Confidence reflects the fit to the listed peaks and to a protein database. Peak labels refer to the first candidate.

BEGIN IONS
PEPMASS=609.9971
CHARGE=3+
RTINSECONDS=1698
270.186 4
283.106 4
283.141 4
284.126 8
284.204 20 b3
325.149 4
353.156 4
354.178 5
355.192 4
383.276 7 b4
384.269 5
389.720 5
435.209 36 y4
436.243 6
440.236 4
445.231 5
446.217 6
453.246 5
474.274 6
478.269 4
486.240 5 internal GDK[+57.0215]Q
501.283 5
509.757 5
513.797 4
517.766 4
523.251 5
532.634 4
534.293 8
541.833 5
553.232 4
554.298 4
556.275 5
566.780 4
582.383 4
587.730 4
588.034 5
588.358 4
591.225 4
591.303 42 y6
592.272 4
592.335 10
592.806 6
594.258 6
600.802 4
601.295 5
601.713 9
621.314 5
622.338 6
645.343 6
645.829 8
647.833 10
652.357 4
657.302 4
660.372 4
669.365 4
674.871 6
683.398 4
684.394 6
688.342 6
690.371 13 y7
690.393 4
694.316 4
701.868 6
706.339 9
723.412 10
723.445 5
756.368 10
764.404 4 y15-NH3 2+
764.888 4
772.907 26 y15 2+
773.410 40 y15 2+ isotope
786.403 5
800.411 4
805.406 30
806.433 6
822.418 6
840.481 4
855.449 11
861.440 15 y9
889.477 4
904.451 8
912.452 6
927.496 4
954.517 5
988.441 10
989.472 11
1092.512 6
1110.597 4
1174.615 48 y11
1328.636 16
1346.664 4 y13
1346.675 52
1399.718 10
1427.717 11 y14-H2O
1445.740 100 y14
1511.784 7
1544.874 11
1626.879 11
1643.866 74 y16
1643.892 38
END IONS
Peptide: AIVVVGDK[+57.0215]QGNVGVGC[+57.0215]AK
Certainty: 60%
Not ruled out: AIVVVGD[+57.0215]KQGNVGVGC[+57.0215]AK - 10%
Precursor neutral mass: 1826.969 Da

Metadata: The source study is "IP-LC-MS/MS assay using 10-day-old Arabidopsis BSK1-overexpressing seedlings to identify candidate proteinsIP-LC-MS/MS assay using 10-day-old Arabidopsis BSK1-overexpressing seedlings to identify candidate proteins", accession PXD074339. Sample organism: Arabidopsis thaliana. The sample: material: seedlings; time: 10 days; extract: anti-GFP immunoprecipitation. Peptides were generated by digestion with trypsin. Fragmentation: CID; instrument: timsTOF Pro.